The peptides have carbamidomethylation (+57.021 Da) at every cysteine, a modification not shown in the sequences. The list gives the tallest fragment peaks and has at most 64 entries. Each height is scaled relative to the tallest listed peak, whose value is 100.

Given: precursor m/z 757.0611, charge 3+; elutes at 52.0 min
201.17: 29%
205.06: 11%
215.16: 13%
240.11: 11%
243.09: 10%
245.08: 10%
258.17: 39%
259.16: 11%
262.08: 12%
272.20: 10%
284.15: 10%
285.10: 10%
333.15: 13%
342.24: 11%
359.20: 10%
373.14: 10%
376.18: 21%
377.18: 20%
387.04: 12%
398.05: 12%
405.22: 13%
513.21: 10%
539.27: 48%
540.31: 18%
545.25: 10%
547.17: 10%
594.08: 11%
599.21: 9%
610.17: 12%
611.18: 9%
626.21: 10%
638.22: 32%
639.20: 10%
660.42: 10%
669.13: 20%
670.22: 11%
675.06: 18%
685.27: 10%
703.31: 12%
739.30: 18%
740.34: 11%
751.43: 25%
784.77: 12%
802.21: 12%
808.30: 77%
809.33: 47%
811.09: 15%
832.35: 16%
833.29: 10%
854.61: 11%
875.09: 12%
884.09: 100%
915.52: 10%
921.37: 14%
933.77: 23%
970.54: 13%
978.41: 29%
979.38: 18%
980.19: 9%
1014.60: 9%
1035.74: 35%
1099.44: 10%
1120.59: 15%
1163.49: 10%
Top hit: KAAELGVYMAEQGIGLVYGGSR
Match probability: 99%
Modifications: none
Molecular formula: C100H161N27O31S
Theoretical neutral mass: 2268.1573 Da
Precursor mass error: +1.9 ppm
Matched intensity: 39%
Bond coverage: 11 of 21
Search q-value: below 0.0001
From protein: LOG family protein YvdD (yvdD, O06986)
Species: Bacillus subtilis
Measured neutral mass: 2268.161 Da
Peak annotations:
201.17: 29% [none]
205.06: 11% [none]
215.16: 13% [none]
240.11: 11% [none]
243.09: 10% [a3]
245.08: 10% [none]
258.17: 39% [none]
259.16: 11% [none]
262.08: 12% [y2]
272.20: 10% [none]
284.15: 10% [none]
285.10: 10% [none]
333.15: 13% [none]
342.24: 11% [none]
359.20: 10% [none]
373.14: 10% [none]
376.18: 21% [y4]
377.18: 20% [none]
387.04: 12% [none]
398.05: 12% [none]
405.22: 13% [none]
513.21: 10% [b5]
539.27: 48% [y5]
540.31: 18% [y5 isotope]
545.25: 10% [none]
547.17: 10% [none]
594.08: 11% [none]
599.21: 9% [none]
610.17: 12% [none]
611.18: 9% [none]
626.21: 10% [none]
638.22: 32% [y6]
639.20: 10% [y6 isotope]
660.42: 10% [none]
669.13: 20% [none]
670.22: 11% [none]
675.06: 18% [b13++]
685.27: 10% [none]
703.31: 12% [none]
739.30: 18% [none]
740.34: 11% [none]
751.43: 25% [none]
784.77: 12% [none]
802.21: 12% [none]
808.30: 77% [y8]
809.33: 47% [y8 isotope]
811.09: 15% [none]
832.35: 16% [b8]
833.29: 10% [b8 isotope]
854.61: 11% [none]
875.09: 12% [none]
884.09: 100% [none]
915.52: 10% [none]
921.37: 14% [y9]
933.77: 23% [none]
970.54: 13% [none]
978.41: 29% [y10]
979.38: 18% [y10 isotope]
980.19: 9% [none]
1014.60: 9% [none]
1035.74: 35% [y20++]
1099.44: 10% [none]
1120.59: 15% [none]
1163.49: 10% [b11]

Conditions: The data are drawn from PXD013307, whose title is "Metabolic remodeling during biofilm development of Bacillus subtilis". Organism(s): Bacillus subtilis subsp. subtilis NCIB 3610 = ATCC 6051 = DSM 10. Sample details: strain: NCIB 3610; material: pellicle biofilm cells; time: 32 h. enzyme=trypsin. How were the ions fragmented? By HCD. Fragments were measured at unit resolution, so match them within 0.5 m/z.